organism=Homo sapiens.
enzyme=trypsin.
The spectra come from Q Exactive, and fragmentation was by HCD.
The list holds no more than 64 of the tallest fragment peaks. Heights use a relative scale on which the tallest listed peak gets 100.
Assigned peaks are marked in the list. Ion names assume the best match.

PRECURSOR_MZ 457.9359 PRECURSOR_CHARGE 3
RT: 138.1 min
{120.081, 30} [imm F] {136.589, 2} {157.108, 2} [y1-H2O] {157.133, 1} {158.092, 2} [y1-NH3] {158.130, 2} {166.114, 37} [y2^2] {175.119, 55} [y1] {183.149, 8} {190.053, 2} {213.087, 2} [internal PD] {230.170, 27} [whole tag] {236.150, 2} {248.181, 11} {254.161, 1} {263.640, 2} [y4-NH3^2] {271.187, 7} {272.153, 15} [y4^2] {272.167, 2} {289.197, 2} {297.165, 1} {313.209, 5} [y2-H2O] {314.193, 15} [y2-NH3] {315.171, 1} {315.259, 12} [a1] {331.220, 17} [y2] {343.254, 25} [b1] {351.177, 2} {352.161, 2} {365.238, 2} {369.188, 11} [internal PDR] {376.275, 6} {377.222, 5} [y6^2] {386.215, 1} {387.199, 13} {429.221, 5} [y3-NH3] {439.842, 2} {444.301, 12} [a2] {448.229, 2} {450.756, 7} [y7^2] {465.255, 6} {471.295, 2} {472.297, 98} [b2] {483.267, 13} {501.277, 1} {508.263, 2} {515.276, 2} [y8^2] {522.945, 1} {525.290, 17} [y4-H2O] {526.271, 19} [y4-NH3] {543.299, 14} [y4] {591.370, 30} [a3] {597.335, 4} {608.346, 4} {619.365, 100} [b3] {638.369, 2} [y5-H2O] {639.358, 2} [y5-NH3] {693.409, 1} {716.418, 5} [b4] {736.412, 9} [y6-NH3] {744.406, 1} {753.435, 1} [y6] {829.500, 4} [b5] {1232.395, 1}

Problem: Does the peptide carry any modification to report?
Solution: Yes, the peptide carries a TMT 6/10/11-plex tag on the N-terminus.

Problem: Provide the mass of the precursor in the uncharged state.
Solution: A neutral mass of 1370.786 Da follows from (m/z − 1.00728) × 3.

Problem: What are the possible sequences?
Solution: [TMT6plex]-IEFPLPDRR (99%)

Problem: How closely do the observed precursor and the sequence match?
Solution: Calculation gives m/z 457.9364, hence an error of -1.1 ppm.

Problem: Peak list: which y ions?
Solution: y1, y2, y4, y6, y7 and y8.

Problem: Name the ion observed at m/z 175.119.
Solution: The ion y1 gives the peak at m/z 175.119; it corresponds to the last residue (R), charge 1+.

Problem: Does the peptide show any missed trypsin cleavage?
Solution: The count is 1, after R8.